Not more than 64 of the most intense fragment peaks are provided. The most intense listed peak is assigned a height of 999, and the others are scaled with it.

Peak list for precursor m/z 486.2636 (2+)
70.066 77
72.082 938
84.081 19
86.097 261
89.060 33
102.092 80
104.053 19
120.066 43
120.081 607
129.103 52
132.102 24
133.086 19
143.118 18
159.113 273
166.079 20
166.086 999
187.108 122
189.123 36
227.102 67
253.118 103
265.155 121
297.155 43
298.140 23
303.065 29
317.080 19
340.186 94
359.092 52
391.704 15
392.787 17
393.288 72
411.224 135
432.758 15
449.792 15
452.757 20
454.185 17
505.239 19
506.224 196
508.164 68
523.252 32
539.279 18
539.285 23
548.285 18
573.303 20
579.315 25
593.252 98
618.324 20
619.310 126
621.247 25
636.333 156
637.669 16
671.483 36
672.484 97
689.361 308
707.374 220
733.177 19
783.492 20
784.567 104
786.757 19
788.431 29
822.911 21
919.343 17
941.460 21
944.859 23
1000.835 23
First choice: QPAPELAVF
Assignment confidence: confident
Calculated monoisotopic mass: 970.5124 Da; Precursor error: +0.3 ppm; Cleavages seen: 5 of 8; Protein: Centriole and centriolar satellite protein OFD1 (OFD1, O75665); Position in protein: 474-482; Observed mass: 970.513 Da; Residues whose order the peaks leave open: Q1-A3, P4-E5
Peak identities: [(70.066, "immonium P"), (72.082, "immonium V"), (86.097, "immonium L/I"), (120.081, "immonium F"), (166.086, "y1"), (227.102, "int. PE"), (265.155, "y2"), (297.155, "b3"), (298.140, "int. APE"), (340.186, "int. PEL"), (411.224, "int. APEL"), (505.239, "b5-H2O"), (506.224, "b5-NH3"), (523.252, "b5"), (579.315, "int. PAPELA"), (618.324, "b6-H2O"), (619.310, "b6-NH3"), (636.333, "b6"), (689.361, "b7-H2O"), (707.374, "b7"), (788.431, "b8-H2O")]

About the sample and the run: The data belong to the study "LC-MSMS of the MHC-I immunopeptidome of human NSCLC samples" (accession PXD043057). The sample was taken from Homo sapiens. Proteogenomic study of the MHC class I immunopeptidome of primary non-small cell lung cancer tumors, using sample-specific RNA-seq databases to identify MHC I-associated peptides and classify them as mutated or unmutated tumor antigens. All runs are tumor samples from individual patients, some injected twice, with no treatment or control groups. The sample: material: lung tumor tissue; clinical group: non-small cell lung carcinoma; extract: MHC class I immunoprecipitation (W6/32), eluted peptides. Keep in mind that nobody digested this sample with a protease before measuring it. The instrument was orbitrap.